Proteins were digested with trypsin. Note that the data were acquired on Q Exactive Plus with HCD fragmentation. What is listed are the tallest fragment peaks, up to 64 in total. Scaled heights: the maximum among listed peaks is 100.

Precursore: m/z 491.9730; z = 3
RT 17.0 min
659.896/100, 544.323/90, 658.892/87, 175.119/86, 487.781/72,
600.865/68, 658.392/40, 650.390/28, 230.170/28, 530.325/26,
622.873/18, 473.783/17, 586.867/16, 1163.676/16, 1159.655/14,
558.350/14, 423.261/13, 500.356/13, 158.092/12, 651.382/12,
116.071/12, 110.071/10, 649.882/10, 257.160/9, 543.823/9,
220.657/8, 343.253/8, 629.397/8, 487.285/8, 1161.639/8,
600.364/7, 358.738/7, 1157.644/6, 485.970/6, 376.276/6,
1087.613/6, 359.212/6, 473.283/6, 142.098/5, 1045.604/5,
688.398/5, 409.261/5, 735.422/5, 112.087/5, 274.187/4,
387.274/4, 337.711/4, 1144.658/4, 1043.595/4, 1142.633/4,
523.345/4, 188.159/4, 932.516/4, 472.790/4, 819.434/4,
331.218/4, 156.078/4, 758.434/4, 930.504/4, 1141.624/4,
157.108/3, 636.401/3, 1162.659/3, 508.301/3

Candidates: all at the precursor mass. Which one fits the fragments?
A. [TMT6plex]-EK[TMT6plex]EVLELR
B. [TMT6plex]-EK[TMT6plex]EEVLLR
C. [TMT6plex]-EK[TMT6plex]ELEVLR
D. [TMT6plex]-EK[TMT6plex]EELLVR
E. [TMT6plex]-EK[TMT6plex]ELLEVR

The answer is D. Looking at matched b and y ions, we get 10 for A, 10 for B, 10 for C, 13 for D and 10 for E.

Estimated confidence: 0.99
Annotated peaks: y1 (175.12), y2 (274.19), y3 (387.27), y4 (500.36), y5 (629.40), y6 (758.43), y7^2 (558.35), b1 (359.21), b2^2 (358.74), b3^2 (423.26), b4^2 (487.78), b5^2 (544.32), b6^2 (600.87), y1-H2O (157.11), y1-NH3 (158.09), y2-NH3 (257.16), a1 (331.22), precursor-H2O^3 (485.97), Imm-R-NH3 (112.09), intact tag (230.17)